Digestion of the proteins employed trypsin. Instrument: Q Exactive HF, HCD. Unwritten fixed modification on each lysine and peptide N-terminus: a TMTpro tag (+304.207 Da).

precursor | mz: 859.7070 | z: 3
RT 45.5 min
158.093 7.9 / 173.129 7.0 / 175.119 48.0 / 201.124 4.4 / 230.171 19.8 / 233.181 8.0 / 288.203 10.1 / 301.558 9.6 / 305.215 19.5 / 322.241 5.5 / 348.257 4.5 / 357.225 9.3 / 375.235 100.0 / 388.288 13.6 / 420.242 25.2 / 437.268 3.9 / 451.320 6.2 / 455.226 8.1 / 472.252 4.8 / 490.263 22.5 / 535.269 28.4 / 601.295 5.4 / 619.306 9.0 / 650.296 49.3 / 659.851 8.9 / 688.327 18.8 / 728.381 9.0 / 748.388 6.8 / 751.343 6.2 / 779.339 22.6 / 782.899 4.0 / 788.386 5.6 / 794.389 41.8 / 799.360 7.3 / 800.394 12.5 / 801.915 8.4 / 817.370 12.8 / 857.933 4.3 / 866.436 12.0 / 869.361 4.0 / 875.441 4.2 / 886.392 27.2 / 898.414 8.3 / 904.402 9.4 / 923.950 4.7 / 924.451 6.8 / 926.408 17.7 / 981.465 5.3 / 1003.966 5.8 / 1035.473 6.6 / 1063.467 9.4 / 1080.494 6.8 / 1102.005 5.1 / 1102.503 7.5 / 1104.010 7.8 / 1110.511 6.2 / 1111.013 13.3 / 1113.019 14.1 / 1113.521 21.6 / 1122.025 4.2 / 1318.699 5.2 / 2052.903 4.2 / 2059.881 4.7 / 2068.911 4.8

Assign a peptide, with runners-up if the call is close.
- DDDEFHKS(+79.97)ES(+79.97)EDSIR (99%)

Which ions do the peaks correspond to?
y1-NH3: 158.093
internal SI-CO: 173.129
y1: 175.119
internal SI: 201.124
y2: 288.203
cleaved tag: 305.215
y3-H2O: 357.225
y3: 375.235
b1: 420.242
y4-H2O: 472.252
y4: 490.263
b2: 535.269
y5-H2O: 601.295
y5: 619.306
b3: 650.296
y6-H3PO4: 688.327
b7²⁺: 748.388
a4: 751.343
b4: 779.339
b8-H3PO4²⁺: 782.899
y7-H3PO4: 817.370
a5: 898.414
b5: 926.408
a6: 1035.473
b6: 1063.467
y14-H3PO4: 2059.881

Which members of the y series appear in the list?
y1, y2, y3, y4 and y5.

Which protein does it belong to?
Sodium channel protein type 1 subunit alpha (Scn1a, A2APX8), residues 516 to 530.

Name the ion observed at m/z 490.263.
mz=490.263; ion=y4; description=the last 4 residues (DSIR), charge 1+